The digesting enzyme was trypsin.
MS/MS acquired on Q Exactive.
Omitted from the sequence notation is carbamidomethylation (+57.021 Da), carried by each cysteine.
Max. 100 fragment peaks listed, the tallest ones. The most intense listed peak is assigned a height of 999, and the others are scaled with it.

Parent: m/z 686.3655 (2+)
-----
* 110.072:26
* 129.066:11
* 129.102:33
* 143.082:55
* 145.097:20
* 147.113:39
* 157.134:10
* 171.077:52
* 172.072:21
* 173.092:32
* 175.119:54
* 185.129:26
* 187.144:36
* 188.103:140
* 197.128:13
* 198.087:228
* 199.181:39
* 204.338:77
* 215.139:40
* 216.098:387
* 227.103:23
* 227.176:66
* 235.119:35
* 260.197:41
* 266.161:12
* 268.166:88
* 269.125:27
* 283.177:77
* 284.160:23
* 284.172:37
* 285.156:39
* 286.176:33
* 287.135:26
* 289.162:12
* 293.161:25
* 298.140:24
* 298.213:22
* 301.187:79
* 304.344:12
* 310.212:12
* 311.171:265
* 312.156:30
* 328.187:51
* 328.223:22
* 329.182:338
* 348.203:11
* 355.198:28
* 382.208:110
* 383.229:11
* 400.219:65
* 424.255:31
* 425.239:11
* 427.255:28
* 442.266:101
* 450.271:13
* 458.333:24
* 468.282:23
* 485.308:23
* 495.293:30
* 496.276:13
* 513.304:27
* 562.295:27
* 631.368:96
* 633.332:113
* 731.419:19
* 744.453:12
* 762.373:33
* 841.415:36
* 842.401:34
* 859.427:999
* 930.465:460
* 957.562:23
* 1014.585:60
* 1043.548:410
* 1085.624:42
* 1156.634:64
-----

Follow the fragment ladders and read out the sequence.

Charge 2+ and m/z 686.3655 put the neutral mass of the precursor at 1370.716 Da.

We read the y series from the C-terminus, starting from water plus a proton (19.018):
y1 175.119: +156.101 = R
y2 289.162: +114.043 = N
y? 562.295: +273.133 = a gap (could be C(+57.02) + L/I, in either order)
y? 633.332: +71.037 = A
y? 762.373: +129.041 = E
y? 859.427: +97.054 = P
y? 930.465: +71.038 = A
y? 1043.548: +113.083 = L/I
y? 1156.634: +113.086 = L/I
What is left from the last y ion to MH+: 215.09 = a gap (could be N + T, or Q + S, in either order)

In the b series, reading runs from the N-terminus and begins at a proton (1.007):
b2 216.098: +215.091 = a gap (could be N + T, or Q + S, in either order)
b3 329.182: +113.084 = L/I
b4 442.266: +113.084 = L/I
b5 513.304: +71.038 = A

What the steps support is (215.091 Da)LLAPEA(273.133 Da)NR; they leave the rest open. L stands for leucine or isoleucine, which have the same mass.

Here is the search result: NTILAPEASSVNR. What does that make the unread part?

Gap 215.091 -> NT (215.091)
Gap 273.133 -> SSV (273.132)
Peptide mass: 1370.715 Da (calculated).

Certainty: 0.99
Peak labels: 157.134: internal LA-CO; 175.119: y1; 185.129: internal LA; 187.144: internal TI-CO; 188.103: a2; 197.128: internal TI-H2O; 198.087: b2-H2O; 199.181: internal IL-CO; 215.139: internal TI; 216.098: b2; 227.103: internal PE; 227.176: internal IL; 289.162: y2; 298.140: internal APE; 298.213: internal ILA; 301.187: a3; 310.212: internal TIL-H2O; 311.171: b3-H2O; 312.156: b3-NH3; 328.223: internal TIL; 329.182: b3; 424.255: b4-H2O; 425.239: b4-NH3; 442.266: b4; 485.308: a5; 495.293: b5-H2O; 496.276: b5-NH3; 513.304: b5; 562.295: y5; 633.332: y6; 762.373: y7; 841.415: y8-H2O; 842.401: y8-NH3; 859.427: y8; 930.465: y9; 1043.548: y10; 1156.634: y11